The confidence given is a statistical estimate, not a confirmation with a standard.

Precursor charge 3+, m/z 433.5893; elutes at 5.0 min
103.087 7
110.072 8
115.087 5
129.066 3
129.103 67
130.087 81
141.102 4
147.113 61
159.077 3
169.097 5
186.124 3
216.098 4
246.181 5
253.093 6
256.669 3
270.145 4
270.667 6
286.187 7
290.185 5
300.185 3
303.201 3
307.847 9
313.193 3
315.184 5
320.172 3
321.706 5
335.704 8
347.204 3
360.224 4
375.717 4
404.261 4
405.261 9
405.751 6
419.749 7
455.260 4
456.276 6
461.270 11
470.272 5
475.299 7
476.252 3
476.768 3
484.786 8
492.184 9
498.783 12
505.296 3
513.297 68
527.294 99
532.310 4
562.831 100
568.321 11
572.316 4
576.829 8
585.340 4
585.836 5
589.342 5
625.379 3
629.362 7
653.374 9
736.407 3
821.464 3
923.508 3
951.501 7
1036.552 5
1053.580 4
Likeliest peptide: [Carbamidomethyl]-VARKSAPATGGVK, 40%; alternatively VARK[Carbamidomethyl]SAPATGGVK, 30%
The doubt is over which residue is modified.
Neutral mass: 1297.746 Da
Marked peaks, taking the likeliest candidate: 147.113 (y1), 246.181 (y2), 303.201 (y3), 360.224 (y4), 461.270 (y5), 532.310 (y6), 629.362 (y7), 315.184 (y7++), 256.669 (b4++), 300.185 (b5++), 335.704 (b6++), 419.749 (b8++), 470.272 (b9++), 498.783 (b10++), 1053.580 (b11), 527.294 (b11++), 576.829 (b12++), 130.087 (y1-NH3), 562.831 (y12-H2O++), 653.374 (b6-NH3), 375.717 (b7-NH3++), 821.464 (b8-NH3), 1036.552 (b11-NH3), 568.321 (b12-NH3++), 129.103 (a1), 141.102 (int. AP-CO), 159.077 (int. SA), 169.097 (int. AP), 216.098 (int. TGG), 270.145 (int. PAT)

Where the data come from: This one is from Mus musculus. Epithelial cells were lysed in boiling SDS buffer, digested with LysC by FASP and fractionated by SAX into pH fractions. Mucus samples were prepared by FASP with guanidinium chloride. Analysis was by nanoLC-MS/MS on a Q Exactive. The sample: fraction: SAX fraction pH 11. Fragmentation was carried out by HCD.